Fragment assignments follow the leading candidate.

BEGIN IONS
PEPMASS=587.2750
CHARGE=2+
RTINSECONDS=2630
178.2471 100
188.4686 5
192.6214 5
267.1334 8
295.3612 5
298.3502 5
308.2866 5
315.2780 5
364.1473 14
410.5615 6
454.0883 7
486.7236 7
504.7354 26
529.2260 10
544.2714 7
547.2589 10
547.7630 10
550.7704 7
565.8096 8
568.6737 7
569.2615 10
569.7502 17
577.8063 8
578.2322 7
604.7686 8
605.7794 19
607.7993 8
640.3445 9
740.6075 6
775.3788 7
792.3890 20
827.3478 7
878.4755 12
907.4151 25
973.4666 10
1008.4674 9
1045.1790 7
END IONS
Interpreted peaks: 267.1334 -> y2; 529.2260 -> y4; 973.4666 -> y8; 544.2714 -> b5; 792.3890 -> b7; 907.4151 -> b8; 1008.4674 -> b9; 504.7354 -> b9^2+; 364.1473 -> y3-H2O; 827.3478 -> y7-H2O
Best candidate: AEKNTTFDTF [confident]
Elemental formula: C52H76N12O19
Intensity explained: 30%
Bonds covered: 6 of 9
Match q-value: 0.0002
Organism: Homo sapiens
Observed mass: 1172.535 Da

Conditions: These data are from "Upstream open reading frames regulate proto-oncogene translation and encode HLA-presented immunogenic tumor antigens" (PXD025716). The sample was prepared from Homo sapiens. Sample details: material: CD34-enriched hematopoietic progenitor cells from mobilized blood; clinical group: benign (no hematological malignancy); extract: HLA class I peptides (W6/32 immunoaffinity); method: nano-LC-MS/MS, Orbitrap Fusion Lumos, CID, positive. Sample preparation did not include digestion with a protease. Fragmentation type: CID.